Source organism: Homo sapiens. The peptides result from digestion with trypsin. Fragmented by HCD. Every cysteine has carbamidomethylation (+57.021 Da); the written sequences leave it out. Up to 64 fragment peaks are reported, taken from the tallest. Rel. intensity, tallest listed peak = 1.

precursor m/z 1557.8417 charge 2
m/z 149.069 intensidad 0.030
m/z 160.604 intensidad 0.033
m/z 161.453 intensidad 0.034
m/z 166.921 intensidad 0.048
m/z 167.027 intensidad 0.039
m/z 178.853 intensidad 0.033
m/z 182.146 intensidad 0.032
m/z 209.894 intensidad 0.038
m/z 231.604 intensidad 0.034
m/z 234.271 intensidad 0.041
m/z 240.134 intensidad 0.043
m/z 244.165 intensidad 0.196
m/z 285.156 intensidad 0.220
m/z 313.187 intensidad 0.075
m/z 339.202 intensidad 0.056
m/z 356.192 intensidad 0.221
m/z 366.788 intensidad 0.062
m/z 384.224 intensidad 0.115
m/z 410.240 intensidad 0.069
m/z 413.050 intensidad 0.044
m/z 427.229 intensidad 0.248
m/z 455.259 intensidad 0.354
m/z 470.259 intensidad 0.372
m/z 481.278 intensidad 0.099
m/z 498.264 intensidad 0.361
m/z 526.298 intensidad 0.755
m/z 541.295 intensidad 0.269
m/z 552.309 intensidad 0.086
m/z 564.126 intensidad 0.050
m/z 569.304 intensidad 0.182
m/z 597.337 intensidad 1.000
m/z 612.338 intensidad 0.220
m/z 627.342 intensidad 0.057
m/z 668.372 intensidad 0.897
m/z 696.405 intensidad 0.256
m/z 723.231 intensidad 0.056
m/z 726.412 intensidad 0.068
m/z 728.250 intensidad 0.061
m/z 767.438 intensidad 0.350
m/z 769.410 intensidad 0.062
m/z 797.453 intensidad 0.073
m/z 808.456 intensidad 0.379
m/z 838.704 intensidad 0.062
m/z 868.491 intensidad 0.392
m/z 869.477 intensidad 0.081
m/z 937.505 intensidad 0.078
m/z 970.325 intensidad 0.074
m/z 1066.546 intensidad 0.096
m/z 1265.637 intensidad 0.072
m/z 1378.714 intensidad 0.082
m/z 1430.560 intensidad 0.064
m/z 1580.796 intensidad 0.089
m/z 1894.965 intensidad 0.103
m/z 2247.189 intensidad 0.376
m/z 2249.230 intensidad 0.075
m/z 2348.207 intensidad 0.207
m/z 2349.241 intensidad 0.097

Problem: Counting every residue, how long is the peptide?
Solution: Its length is 34 residues.

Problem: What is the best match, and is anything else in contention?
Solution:
- AVAAAAAAAVTPAAIAAATTTLAQEEPVAAPEPK	99%

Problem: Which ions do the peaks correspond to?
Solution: PAA internal 240.13, y2 244.17, AAAA internal 285.16, b4 313.19, PVAA internal 339.20, b5 384.22, b6 455.26, y4 470.26, b7 526.30, y5 541.30, b8 597.34, y6 612.34, b9 668.37, b10 767.44, y8 808.46, b11 868.49, y9 937.51, y10 1066.55, y12 1265.64, y13 1378.71, y15 1580.80, y19 1894.97, y23 2247.19, y24 2348.21

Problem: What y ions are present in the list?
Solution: y2, y4, y5, y6, y8, y9, y10, y12, y13, y15, y19, y23 and y24.

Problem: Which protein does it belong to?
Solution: Serine/arginine repetitive matrix protein 1 (SRRM1, Q8IYB3), residues 836 to 869.

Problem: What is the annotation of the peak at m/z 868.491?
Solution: Ion b11 is the peak at m/z 868.491: the first 11 residues (AVAAAAAAAVT), charge 1+.

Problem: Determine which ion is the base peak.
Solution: The peak at m/z 597.337 is assigned to b8, which represents the first 8 residues (AVAAAAAA), charge 1+.